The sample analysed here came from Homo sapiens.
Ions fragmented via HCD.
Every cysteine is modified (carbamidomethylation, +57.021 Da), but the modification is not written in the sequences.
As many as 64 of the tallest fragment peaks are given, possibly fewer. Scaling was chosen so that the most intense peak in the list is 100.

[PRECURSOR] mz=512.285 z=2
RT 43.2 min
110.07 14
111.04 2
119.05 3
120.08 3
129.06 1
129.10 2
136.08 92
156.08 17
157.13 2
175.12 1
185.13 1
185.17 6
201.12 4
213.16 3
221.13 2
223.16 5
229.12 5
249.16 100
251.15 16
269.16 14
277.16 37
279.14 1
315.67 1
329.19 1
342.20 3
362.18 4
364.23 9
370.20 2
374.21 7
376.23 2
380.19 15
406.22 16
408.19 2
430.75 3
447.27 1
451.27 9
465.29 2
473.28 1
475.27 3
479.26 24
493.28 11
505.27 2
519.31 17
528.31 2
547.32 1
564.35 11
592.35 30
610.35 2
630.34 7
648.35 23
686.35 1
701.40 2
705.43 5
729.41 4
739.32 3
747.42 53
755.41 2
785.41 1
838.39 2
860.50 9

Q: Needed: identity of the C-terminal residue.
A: H = histidine.

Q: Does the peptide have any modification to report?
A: Nope.

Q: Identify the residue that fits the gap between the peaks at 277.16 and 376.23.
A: Measured gap 99.07 versus residue mass 99.07: a match to valine (V).

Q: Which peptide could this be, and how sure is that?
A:
- YLVELHLH, probability 99%

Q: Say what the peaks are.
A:
110.07,immonium H
136.08,immonium Y
156.08,y(1)
185.17,internal LV-28
201.12,internal VE-28
213.16,internal LV
229.12,internal VE
249.16,a(2)
251.15,y(2)-18
269.16,y(2)
277.16,b(2)
315.67,y(5)-18^2
342.20,internal LVE
362.18,internal ELH-18
364.23,internal LHL
374.21,y(6)^2
376.23,b(3)
380.19,internal ELH
406.22,y(3)
430.75,y(7)^2
479.26,internal VELH
493.28,internal ELHL
505.27,b(4)
519.31,y(4)
630.34,y(5)-18
648.35,y(5)
729.41,y(6)-18
747.42,y(6)
755.41,b(6)
860.50,y(7)

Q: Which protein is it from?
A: Leucine-rich repeat-containing protein 4 (LRRC4, Q9HBW1), residues 291 to 298.

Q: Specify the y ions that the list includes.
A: y1, y2, y3, y4, y5, y6 and y7.

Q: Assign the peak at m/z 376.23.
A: That peak, m/z 376.23, is b(3): the first 3 residues (YLV), charge 1+.

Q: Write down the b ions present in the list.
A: b2, b3, b4 and b6.